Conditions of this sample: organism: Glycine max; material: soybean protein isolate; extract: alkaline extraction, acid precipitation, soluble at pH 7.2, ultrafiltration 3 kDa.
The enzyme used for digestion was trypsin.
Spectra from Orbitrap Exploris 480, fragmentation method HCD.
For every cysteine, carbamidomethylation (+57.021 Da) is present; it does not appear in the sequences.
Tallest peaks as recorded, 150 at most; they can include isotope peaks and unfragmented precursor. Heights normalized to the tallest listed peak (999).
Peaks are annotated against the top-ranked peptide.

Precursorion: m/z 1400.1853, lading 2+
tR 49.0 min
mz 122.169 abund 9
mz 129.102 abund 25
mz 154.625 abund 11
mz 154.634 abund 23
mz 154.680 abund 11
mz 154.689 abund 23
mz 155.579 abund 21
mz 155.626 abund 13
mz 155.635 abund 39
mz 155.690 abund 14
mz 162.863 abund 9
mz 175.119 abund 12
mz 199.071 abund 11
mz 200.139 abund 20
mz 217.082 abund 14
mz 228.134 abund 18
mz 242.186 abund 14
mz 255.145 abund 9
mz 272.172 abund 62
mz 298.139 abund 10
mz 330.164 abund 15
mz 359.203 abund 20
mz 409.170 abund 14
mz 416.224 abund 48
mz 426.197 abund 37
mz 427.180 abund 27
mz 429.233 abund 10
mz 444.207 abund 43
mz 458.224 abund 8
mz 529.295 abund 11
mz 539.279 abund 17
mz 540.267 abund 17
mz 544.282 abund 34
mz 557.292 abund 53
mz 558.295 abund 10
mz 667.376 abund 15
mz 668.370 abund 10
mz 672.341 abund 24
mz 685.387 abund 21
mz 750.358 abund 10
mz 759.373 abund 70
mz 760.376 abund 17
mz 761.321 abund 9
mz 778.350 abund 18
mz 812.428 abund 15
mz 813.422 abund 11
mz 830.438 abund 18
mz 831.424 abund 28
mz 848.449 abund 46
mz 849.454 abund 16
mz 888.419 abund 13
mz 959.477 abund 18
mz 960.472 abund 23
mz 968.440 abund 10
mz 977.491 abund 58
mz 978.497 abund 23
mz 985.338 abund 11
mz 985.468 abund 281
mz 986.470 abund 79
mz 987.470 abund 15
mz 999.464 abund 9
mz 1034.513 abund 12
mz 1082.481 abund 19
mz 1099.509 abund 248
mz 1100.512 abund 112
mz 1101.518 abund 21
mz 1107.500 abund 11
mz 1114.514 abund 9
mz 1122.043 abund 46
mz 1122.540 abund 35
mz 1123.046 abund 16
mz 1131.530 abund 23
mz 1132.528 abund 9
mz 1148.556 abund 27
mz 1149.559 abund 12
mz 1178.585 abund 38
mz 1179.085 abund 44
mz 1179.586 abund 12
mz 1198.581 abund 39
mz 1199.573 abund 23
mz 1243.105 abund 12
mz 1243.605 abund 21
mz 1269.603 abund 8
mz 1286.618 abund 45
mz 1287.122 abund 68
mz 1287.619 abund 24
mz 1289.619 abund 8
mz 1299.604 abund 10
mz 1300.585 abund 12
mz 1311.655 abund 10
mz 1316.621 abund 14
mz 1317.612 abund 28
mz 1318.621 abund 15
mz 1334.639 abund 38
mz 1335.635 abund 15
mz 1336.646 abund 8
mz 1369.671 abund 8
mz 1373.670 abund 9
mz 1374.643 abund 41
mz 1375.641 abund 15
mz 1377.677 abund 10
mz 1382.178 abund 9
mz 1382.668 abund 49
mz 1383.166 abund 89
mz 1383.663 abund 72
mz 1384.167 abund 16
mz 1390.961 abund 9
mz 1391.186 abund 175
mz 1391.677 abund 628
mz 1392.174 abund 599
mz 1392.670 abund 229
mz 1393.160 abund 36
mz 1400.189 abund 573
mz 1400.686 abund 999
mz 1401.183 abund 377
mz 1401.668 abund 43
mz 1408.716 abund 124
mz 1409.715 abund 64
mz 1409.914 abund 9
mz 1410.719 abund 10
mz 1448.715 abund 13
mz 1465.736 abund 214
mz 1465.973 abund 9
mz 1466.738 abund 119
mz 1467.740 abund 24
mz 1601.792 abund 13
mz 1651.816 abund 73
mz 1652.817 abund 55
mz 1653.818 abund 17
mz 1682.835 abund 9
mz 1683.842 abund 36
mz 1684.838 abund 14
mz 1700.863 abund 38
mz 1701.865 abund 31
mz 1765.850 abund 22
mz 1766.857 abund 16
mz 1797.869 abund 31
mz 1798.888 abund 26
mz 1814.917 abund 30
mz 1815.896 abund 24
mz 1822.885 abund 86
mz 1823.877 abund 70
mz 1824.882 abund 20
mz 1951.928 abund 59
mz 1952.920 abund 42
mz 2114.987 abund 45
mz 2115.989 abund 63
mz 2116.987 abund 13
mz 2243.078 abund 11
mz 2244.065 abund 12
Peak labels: 175.119 -> y1; 199.071 -> internal-SE-18; 200.139 -> a2; 217.082 -> internal-SE; 228.134 -> b2; 242.186 -> internal-LK; 255.145 -> y2-17; 272.172 -> y2; 298.139 -> b3-17; 330.164 -> internal-SEL; 359.203 -> y3; 416.224 -> y4; 426.197 -> b4-18; 427.180 -> b4-17; 429.233 -> internal-VSEL; 444.207 -> b4; 529.295 -> a5; 539.279 -> b5-18; 540.267 -> b5-17; 544.282 -> y5; 557.292 -> b5; 558.295 -> b5 13C; 667.376 -> b6-18; 672.341 -> y6; 685.387 -> b6; 759.373 -> y7; 760.376 -> y7 13C; 830.438 -> b7-18; 831.424 -> b7-17; 848.449 -> b7; 849.454 -> b7 13C; 888.419 -> y8; 959.477 -> b8-18; 960.472 -> b8-17; 968.440 -> y9-17; 977.491 -> b8; 978.497 -> b8 13C; 985.468 -> y9; 986.470 -> y9 13C; 987.470 -> y9 13C2; 1034.513 -> b9; 1082.481 -> y10-17; 1099.509 -> y10; 1100.512 -> y10 13C; 1101.518 -> y10 13C2; 1122.043 -> y20(2+); 1122.540 -> y20(2+) 13C; 1123.046 -> y20(2+) 13C2; 1131.530 -> b10-17; 1132.528 -> b10-17 13C; 1148.556 -> b10; 1149.559 -> b10 13C; 1178.585 -> y21(2+); 1179.085 -> y21(2+) 13C; 1179.586 -> y21(2+) 13C2; 1198.581 -> y11; 1243.105 -> y22(2+); 1243.605 -> y22(2+) 13C; 1286.618 -> y23(2+); 1287.122 -> y23(2+) 13C; 1287.619 -> y23(2+) 13C2; 1311.655 -> y12; 1316.621 -> b11-18; 1317.612 -> b11-17; 1318.621 -> b11-17 13C; 1334.639 -> b11; 1335.635 -> b11 13C; 1336.646 -> b11 13C2; 1391.186 -> p-18(2+); 1400.189 -> p(2+); 1400.686 -> p(2+) 13C; 1401.183 -> p(2+) 13C2; 1408.716 -> y13; 1409.715 -> y13 13C; 1410.719 -> y13 13C2; 1448.715 -> y14-17; 1465.736 -> y14; 1466.738 -> y14 13C; 1467.740 -> y14 13C2; 1601.792 -> b14; 1651.816 -> y15; 1652.817 -> y15 13C; 1653.818 -> y15 13C2; 1683.842 -> b15-17; 1684.838 -> b15-17 13C; 1700.863 -> b15; 1701.865 -> b15 13C; 1765.850 -> y16; 1766.857 -> y16 13C; 1797.869 -> b16-17; 1798.888 -> b16-17 13C; 1814.917 -> b16; 1822.885 -> y17; 1823.877 -> y17 13C; 1824.882 -> y17 13C2; 1951.928 -> y18; 1952.920 -> y18 13C; 2114.987 -> y19; 2115.989 -> y19 13C; 2116.987 -> y19 13C2; 2243.078 -> y20; 2244.065 -> y20 13C
Proposed peptide: QVSELKYEGNWGPLVNPESQQGSPR - 99%
Chemical formula: C122H187N35O41
Monoisotopic mass: 2798.3624 Da
Precursor mass error: -2.3 ppm
Bond coverage: 23 of 24
Source protein: Glycinin G4 (GY4, P02858)
Location: 535-559
Measured neutral mass: 2798.356 Da
Cleavage: one end was not made by the enzyme